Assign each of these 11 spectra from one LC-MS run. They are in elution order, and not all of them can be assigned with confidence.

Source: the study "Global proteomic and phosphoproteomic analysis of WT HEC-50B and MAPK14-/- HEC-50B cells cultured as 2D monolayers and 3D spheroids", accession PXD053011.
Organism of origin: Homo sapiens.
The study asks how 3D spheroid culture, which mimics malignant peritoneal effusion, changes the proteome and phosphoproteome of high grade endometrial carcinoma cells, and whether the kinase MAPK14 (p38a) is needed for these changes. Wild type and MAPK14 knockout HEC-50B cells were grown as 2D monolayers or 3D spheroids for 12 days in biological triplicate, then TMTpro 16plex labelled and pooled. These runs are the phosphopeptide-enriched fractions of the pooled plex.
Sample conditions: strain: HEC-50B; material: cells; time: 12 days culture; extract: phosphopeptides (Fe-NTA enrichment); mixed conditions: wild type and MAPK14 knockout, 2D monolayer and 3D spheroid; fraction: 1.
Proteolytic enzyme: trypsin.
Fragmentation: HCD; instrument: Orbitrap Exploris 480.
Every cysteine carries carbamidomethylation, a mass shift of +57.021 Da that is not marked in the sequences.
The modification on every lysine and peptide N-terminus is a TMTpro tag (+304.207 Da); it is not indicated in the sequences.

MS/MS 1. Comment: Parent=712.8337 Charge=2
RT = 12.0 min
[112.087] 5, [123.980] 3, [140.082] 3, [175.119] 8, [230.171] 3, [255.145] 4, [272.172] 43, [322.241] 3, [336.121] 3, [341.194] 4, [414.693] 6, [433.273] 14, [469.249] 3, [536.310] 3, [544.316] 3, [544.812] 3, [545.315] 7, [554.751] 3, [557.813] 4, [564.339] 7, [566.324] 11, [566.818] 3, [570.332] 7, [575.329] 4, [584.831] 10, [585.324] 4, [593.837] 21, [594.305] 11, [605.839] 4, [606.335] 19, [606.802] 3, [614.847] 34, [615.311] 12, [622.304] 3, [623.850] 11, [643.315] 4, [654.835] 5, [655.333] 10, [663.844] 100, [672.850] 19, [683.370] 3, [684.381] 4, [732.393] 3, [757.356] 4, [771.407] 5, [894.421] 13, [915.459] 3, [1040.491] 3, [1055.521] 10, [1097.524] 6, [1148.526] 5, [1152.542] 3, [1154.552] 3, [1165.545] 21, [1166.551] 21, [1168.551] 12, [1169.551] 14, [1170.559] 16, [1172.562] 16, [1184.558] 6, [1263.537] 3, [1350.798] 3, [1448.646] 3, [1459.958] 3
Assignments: y1 +R 175.119 | y2 +P 272.172 | b1 +Q 433.273 | b2 +H 570.332 | b3 +N 684.381 | b4 +S 771.407 | b6 +SG 915.459 | y2-NH3 255.145 | y3-H3PO4 341.194 | y5-H3PO4 469.249 | y7-H3PO4 643.315 | y8-H3PO4 757.356 | y9-H3PO4 894.421 | b8-H3PO4 1055.521 | prec-H3PO4++ 663.844 | imm(R-NH3) 112.087
What it could be:
#1 QHNSSGAS(ph)PR, probability 99%

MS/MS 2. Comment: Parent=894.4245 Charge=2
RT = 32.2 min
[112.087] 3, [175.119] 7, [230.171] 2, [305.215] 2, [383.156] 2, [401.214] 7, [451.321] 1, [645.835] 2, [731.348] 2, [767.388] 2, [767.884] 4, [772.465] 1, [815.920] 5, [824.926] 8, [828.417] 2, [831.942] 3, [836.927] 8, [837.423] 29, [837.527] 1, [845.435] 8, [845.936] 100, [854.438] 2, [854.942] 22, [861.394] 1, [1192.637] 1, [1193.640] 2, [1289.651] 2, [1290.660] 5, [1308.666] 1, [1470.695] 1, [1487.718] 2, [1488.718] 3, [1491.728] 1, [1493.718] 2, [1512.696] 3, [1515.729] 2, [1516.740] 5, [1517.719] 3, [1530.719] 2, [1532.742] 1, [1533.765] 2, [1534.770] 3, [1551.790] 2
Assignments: y1 +R 175.119 | y3 +PE 401.214 | y6-H3PO4 731.348 | b9-H3PO4 1289.651 | b11-H3PO4 1515.729 | prec-H3PO4++ 845.435 | imm(R-NH3) 112.087 | intact tag 305.215
What it could be:
#1 PSANRENFS(ph)PER, probability 80%

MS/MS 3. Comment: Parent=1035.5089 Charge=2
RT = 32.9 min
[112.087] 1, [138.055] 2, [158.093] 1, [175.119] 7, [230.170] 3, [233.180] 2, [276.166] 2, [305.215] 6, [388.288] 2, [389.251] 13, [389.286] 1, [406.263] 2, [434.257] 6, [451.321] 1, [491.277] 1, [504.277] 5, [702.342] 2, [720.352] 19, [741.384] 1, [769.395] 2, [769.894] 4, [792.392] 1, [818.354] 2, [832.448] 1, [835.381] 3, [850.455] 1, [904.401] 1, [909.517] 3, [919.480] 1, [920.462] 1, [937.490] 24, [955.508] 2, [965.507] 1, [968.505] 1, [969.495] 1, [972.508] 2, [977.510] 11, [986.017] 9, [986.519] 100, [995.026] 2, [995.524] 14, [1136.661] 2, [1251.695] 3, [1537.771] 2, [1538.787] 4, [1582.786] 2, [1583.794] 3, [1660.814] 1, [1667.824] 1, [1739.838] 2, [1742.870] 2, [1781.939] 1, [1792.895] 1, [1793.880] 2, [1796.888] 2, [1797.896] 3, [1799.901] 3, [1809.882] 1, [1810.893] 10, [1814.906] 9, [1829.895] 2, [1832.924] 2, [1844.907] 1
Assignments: y1 +R 175.119 | y2 +T 276.166 | y3 +I 389.251 | y4 +D 504.277 | y6 +SE 720.352 | y7 +D 835.381 | b1 +E 434.257 | b2 +G 491.277 | y1-NH3 158.093 | y6-H2O 702.342 | y7-NH3 818.354 | y8-H3PO4 904.401 | y12-H3PO4 1537.771 | y12-H3PO4++ 769.395 | b6-H3PO4 1136.661 | b10-H3PO4 1582.786 | a1 406.263 | prec-H3PO4++ 986.017 | imm(R-NH3) 112.087 | intact tag 305.215 | y12-H3PO4++ iso1 769.894 | prec-H3PO4++ iso1 986.519 | y12-H3PO4 iso1 1538.787 | b10-H3PO4 iso1 1583.794
What it could be:
#1 EGGSKS(ph)DSEDITR with an M+1 precursor, probability 80%
#2 EGGS(ph)KSDSEDITR with an M+1 precursor, probability 20%
Positional isomers that this scan does not fully resolve.

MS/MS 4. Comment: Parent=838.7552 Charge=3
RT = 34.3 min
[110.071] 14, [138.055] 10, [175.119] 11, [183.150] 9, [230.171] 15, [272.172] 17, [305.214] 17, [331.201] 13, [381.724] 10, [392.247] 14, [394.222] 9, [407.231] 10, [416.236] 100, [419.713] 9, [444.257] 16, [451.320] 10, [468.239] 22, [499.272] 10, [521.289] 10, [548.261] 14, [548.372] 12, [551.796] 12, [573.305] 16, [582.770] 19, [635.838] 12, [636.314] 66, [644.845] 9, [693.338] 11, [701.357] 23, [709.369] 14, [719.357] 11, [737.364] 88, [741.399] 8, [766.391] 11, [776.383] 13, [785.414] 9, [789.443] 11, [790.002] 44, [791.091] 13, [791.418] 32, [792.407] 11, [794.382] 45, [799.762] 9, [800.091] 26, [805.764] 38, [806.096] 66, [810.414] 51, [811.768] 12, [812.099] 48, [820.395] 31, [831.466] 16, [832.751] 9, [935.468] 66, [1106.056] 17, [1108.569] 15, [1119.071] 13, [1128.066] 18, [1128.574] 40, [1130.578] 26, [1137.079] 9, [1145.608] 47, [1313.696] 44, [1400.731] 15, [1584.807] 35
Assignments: y1 +R 175.119 | y2 +P 272.172 | y4 +AT 444.257 | y5 +E 573.305 | y6 +Q 701.357 | y7++ +H 419.713 | y8 +P 935.468 | y8++ 468.239 | y10 +PL 1145.608 | y12 +PA 1313.696 | y13 +S 1400.731 | y15 +PS 1584.807 | b3++ +AER 331.201 | b4++ +T 381.724 | y10-NH3 1128.574 | b5-H3PO4 831.466 | b5-H3PO4++ 416.236 | b7-H2O++ 548.261 | b8-H3PO4++ 551.796 | b10-H3PO4++ 635.838 | prec-H3PO4+++ 805.764 | prec-NH3+++ 832.751 | imm(H) 110.071 | intact tag 305.214 | prec-H3PO4+++ iso1 806.096
What it could be:
#1 AERTS(ph)PSSPAPLPHQEATPR with an M+1 precursor, probability 98%

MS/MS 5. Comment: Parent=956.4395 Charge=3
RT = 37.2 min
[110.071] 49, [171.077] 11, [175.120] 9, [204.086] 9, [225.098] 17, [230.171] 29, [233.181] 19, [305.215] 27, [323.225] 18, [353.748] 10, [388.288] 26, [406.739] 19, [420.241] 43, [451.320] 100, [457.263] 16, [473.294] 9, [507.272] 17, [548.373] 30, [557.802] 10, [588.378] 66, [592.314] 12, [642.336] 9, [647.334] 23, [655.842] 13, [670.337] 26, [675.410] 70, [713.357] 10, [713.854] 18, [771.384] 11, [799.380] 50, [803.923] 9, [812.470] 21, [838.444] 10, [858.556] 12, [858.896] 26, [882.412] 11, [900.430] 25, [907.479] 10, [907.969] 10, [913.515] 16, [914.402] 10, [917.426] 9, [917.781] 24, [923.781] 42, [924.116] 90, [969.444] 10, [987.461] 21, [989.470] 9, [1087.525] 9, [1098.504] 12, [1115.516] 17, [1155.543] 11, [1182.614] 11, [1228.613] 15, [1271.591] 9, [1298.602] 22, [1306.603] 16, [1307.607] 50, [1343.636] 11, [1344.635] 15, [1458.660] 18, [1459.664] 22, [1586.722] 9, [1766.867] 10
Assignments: y1 +K 451.320 | y2 +H 588.378 | y3 +S 675.410 | y4 +H 812.470 | y4++ 406.739 | y5 +T 913.515 | y5++ 457.263 | b1 +D 420.241 | b2 +S 507.272 | b3 +Y 670.337 | b4 +E 799.380 | b5 +T 900.430 | b6 +S 987.461 | b7 +Q 1115.516 | b8 +L 1228.613 | b9 +D 1343.636 | b10 +D 1458.660 | b11 +Q 1586.722 | y8-H3PO4 1182.614 | y9-H3PO4++ 655.842 | y10-H3PO4++ 713.357 | b5-H2O 882.412 | b6-H2O 969.444 | b7-NH3 1098.504 | a3 642.336 | a4 771.384 | a7 1087.525 | HS internal 225.098 | imm(H) 110.071 | intact tag 305.215 | y10-H3PO4++ iso1 713.854 | b9 iso1 1344.635 | b10 iso1 1459.664
What it could be:
#1 DSYETSQLDDQS(ph)AETHSHK with an M+1 precursor, probability 99%

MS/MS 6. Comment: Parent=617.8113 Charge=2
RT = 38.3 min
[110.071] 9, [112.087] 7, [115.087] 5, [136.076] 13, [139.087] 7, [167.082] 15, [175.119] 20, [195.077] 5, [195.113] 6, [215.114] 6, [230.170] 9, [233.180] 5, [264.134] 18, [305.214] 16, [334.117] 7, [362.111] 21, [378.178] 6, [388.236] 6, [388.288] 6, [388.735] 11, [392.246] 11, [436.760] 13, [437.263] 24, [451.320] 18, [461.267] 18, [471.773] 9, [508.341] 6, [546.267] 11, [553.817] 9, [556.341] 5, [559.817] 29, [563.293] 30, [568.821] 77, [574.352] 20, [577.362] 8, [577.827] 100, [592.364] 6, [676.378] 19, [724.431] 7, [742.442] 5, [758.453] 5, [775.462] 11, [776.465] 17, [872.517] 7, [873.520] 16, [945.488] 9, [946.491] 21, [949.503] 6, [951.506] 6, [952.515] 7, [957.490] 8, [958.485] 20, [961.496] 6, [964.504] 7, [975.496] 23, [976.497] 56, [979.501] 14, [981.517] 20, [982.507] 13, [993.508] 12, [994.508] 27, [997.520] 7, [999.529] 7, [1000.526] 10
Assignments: y1 +R 175.119 | y5 563.293 | y6 +L 676.378 | b1 +S 392.246 | y2-NH3 215.114 | y3-NH3 378.178 | y5-NH3 546.267 | b2-H3PO4 461.267 | b3-H3PO4 574.352 | b5-H3PO4 742.442 | prec-H3PO4++ 568.821 | imm(R-NH3) 112.087 | imm(Y) 136.076 | intact tag 305.214
What it could be:
#1 SS(ph)LPAYGR, probability 95%

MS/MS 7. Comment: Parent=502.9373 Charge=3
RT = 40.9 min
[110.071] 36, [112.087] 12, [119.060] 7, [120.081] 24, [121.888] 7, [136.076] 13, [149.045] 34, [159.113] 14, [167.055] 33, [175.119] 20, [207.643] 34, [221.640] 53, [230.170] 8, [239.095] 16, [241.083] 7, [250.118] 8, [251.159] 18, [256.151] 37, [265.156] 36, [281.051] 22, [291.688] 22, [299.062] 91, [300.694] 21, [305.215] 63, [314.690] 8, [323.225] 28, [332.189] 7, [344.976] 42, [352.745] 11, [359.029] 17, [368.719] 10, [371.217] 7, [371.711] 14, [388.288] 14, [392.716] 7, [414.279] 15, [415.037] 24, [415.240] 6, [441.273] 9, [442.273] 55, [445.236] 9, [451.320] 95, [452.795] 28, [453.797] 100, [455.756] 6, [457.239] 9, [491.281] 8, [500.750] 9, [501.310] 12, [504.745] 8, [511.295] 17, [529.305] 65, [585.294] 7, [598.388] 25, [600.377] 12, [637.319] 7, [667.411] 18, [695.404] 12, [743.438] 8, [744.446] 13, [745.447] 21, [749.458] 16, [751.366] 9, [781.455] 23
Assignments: y1 +K 451.320 | y2 +F 598.388 | b1 +H 442.273 | b1++ 221.640 | b2 +S 529.305 | b2++ 265.156 | b3++ +V 314.690 | b4++ +N 371.711 | y3-H3PO4 667.411 | y4-H3PO4 781.455 | b2-H2O 511.295 | b2-H2O++ 256.151 | a1 414.279 | a2 501.310 | a3 600.377 | imm(H) 110.071 | imm(F) 120.081 | intact tag 305.215
What it could be:
#1 HSVNS(ph)FK, probability 99%

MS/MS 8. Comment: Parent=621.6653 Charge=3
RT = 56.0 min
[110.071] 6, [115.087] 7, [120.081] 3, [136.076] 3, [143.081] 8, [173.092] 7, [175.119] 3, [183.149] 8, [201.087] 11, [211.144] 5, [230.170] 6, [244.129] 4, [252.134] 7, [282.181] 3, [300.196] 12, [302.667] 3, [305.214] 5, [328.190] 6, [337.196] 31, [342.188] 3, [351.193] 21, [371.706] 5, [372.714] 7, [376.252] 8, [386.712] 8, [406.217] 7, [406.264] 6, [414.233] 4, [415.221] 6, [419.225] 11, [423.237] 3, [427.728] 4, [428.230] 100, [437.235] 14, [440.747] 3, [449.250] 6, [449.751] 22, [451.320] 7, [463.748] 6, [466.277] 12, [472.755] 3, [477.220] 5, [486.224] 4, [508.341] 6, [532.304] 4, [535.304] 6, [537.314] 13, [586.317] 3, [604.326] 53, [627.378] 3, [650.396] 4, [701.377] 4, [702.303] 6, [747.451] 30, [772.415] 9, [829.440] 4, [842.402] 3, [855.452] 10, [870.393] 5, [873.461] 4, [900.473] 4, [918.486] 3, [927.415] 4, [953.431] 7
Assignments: y1 +R 175.119 | y4 +PPP 466.277 | y5 +A 537.314 | y6 +I 650.396 | y7 +P 747.451 | b1 +A 376.252 | y4-NH3 449.250 | b3-H3PO4 532.304 | b6-H2O 927.415 | b7-H3PO4 918.486 | intact tag 305.214
What it could be:
#1 ASS(ph)LDSAVPIAPPPR with an M+1 precursor, probability 40%
#2 AS(ph)SLDSAVPIAPPPR with an M+1 precursor, probability 25%
#3 ASSLDS(ph)AVPIAPPPR with an M+1 precursor, probability 20%
Positional isomers that this scan does not fully resolve.

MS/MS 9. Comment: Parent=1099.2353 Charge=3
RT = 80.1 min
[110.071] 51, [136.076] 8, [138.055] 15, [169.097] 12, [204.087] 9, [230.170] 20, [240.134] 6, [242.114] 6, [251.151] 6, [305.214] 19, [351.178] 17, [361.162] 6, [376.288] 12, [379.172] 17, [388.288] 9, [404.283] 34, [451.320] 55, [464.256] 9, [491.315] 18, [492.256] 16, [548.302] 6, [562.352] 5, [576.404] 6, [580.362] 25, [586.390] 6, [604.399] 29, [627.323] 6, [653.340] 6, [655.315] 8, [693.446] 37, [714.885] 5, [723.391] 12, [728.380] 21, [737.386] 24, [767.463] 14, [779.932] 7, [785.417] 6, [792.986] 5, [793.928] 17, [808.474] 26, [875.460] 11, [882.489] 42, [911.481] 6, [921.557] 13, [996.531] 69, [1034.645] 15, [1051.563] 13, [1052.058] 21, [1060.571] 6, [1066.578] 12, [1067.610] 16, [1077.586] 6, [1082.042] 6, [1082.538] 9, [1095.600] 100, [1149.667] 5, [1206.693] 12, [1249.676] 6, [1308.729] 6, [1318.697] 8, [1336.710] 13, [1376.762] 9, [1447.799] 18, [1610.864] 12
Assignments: y1 +K 451.320 | y2 +E 580.362 | y3 +L 693.446 | y4 +D 808.474 | y5 +L 921.557 | y6 +L 1034.645 | y7 +D 1149.667 | y8 +G 1206.693 | b1 +V 404.283 | b2 +S 491.315 | b3 +I 604.399 | b4 +Y 767.463 | b5 +D 882.489 | b6 +N 996.531 | b7 +V 1095.600 | b9 +PG 1249.676 | b10 +S 1336.710 | b11++ +H 737.386 | b12++ +L 793.928 | b13++ +Y 875.460 | y2-H2O 562.352 | y10-H3PO4 1376.762 | y11-H3PO4 1447.799 | y12-H3PO4 1610.864 | y17-H3PO4++ 1051.563 | b3-H2O 586.390 | b7-H2O 1077.586 | b10-H2O 1318.697 | b11-H2O++ 728.380 | b12-NH3++ 785.417 | b18-H3PO4++ 1082.042 | a1 376.288 | a3 576.404 | a7 1067.610 | PGS internal 242.114 | HL internal 251.151 | PGSH internal 379.172 | PGSHL internal 492.256 | PGSHLY internal 655.315 | imm(H) 110.071 | imm(Y) 136.076 | intact tag 305.214 | y17-H3PO4++ iso1 1052.058 | b18-H3PO4++ iso1 1082.538
What it could be:
#1 VSIYDNVPGSHLYAS(ph)TGDLLDLEK with an M+1 precursor, probability 60%
#2 VSIYDNVPGSHLYAST(ph)GDLLDLEK with an M+1 precursor, probability 35%
Positional isomers that this scan does not fully resolve.

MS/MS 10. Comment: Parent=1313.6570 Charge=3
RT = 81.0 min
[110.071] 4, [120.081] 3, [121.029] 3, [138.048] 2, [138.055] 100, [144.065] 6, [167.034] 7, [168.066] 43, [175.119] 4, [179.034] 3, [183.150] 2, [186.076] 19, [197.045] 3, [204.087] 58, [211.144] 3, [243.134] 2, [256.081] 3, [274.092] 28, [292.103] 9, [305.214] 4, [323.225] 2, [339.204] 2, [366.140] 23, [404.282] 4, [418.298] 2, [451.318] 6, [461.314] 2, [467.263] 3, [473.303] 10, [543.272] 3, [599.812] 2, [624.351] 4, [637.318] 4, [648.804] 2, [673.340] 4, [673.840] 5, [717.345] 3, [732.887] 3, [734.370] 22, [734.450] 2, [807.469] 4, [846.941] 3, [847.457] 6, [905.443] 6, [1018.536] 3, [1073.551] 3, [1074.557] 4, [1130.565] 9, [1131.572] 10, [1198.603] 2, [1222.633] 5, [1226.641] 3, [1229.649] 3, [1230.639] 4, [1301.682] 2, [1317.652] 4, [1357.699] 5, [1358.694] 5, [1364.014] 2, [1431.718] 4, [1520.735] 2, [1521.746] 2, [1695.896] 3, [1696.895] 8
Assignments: y1 +R 175.119 | y7 637.318 | y8 +P 734.370 | y9 +L 847.457 | y11 +PE 1073.551 | y12 +G 1130.565 | y13 +V 1229.649 | y15 +GA 1357.699 | y18 +PLQ 1695.896 | b1 +V 404.282 | y8-NH3 717.345 | b2-H3PO4 473.303 | b6-H3PO4 905.443 | imm(H) 110.071 | intact tag 305.214 | y11 iso1 1074.557 | y12 iso1 1131.572 | y15 iso1 1358.694 | y18 iso1 1696.895
What it could be:
#1 VS(ph)PPAS(ph)PTLEVELGSAELPLQGAVGPELPPGGGHGR with an M+2 precursor, probability 85%

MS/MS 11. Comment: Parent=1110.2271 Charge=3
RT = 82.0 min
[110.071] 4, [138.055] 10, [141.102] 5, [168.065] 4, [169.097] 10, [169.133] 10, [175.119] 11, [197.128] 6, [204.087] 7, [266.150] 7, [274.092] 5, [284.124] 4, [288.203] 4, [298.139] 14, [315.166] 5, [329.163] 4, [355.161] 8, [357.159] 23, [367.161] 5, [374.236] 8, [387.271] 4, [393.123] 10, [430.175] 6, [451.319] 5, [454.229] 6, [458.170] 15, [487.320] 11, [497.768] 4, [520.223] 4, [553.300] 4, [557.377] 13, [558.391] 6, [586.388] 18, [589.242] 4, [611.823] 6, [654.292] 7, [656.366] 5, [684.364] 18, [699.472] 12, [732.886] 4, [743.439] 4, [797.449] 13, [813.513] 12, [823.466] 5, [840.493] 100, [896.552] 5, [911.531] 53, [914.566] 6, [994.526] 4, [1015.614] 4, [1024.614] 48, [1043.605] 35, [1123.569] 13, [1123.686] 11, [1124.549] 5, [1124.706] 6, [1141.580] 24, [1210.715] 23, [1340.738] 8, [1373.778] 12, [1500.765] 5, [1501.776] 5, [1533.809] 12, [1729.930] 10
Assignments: y1 +R 175.119 | y2 +L 288.203 | y3 +V 387.271 | y5 +AV 557.377 | y7 +GE 743.439 | y8 +P 840.493 | y9 +A 911.531 | y10 +L 1024.614 | y11 +V 1123.686 | y12 +S 1210.715 | y13 +Y 1373.778 | y14 +C 1533.809 | y16 +PV 1729.930 | b3 +S(ph)LV 684.364 | b4 +L 797.449 | b7 +NTE 1141.580 | y8-NH3 823.466 | b2-H3PO4 487.320 | b3-H3PO4 586.388 | b4-H3PO4 699.472 | b5-H3PO4 813.513 | b6-H3PO4 914.566 | b6-H2O 994.526 | b7-H3PO4 1043.605 | b7-H2O 1123.569 | b7-NH3 1124.549 | b10-H3PO4 1340.738 | b11-H3PO4 1500.765 | a3 656.366 | PA-CO internal 141.102 | PA internal 169.097 | PV-CO internal 169.133 | PV internal 197.128 | PGE internal 284.124 | EPA internal 298.139 | APGE internal 355.161 | CPV internal 357.159 | PGEAV internal 454.229 | PAEC internal 458.170 | PVCY internal 520.223 | PGEAVV internal 553.300 | PAECPV internal 654.292 | b11-H3PO4 iso1 1501.776
What it could be:
#1 S(ph)LVLNTEPAECPVCYSVLAPGEAVVLR with an M+1 precursor, probability 99%